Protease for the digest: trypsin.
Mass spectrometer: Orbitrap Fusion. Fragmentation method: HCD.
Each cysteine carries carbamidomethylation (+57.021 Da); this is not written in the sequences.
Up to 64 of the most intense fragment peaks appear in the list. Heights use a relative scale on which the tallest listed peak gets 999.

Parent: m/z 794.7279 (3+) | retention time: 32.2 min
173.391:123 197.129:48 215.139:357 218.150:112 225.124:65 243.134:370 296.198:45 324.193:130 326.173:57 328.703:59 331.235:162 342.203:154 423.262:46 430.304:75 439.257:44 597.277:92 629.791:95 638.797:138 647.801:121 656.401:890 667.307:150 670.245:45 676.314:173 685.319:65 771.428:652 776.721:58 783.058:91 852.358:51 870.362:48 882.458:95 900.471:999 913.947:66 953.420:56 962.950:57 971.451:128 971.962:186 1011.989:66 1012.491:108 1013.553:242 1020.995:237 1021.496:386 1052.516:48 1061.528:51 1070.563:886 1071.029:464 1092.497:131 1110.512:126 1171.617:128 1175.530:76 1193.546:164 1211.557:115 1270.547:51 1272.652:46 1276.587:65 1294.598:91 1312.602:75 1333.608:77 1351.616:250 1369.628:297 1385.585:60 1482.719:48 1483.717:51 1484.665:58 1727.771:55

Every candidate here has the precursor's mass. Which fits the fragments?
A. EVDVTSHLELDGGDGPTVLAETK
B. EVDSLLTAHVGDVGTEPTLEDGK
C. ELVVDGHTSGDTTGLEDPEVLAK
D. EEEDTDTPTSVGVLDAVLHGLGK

Answer: C (ELVVDGHTSGDTTGLEDPEVLAK).

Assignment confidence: 99%
Identified fragments: 218.150 -> y2; 331.235 -> y3; 430.304 -> y4; 656.401 -> y6; 328.703 -> y6++; 771.428 -> y7; 900.471 -> y8; 1013.553 -> y9; 1070.563 -> y10; 1171.617 -> y11; 913.947 -> y18++; 971.451 -> y19++; 1020.995 -> y20++; 243.134 -> b2; 342.203 -> b3; 1110.512 -> b11; 1211.557 -> b12; 1312.602 -> b13; 1369.628 -> b14; 685.319 -> b14++; 1482.719 -> b15; 882.458 -> y8-H2O; 962.950 -> y19-NH3++; 1011.989 -> y20-H2O++; 1012.491 -> y20-NH3++; 1061.528 -> y21-H2O++; 225.124 -> b2-H2O; 324.193 -> b3-H2O; 423.262 -> b4-H2O; 1092.497 -> b11-H2O; 1193.546 -> b12-H2O; 597.277 -> b12-H2O++; 1294.598 -> b13-H2O; 647.801 -> b13-H2O++; 1351.616 -> b14-H2O; 676.314 -> b14-H2O++; 215.139 -> a2; 326.173 -> internal-PEV; 439.257 -> internal-PEVL; 1021.496 -> y20++ isotope; 1483.717 -> b15 isotope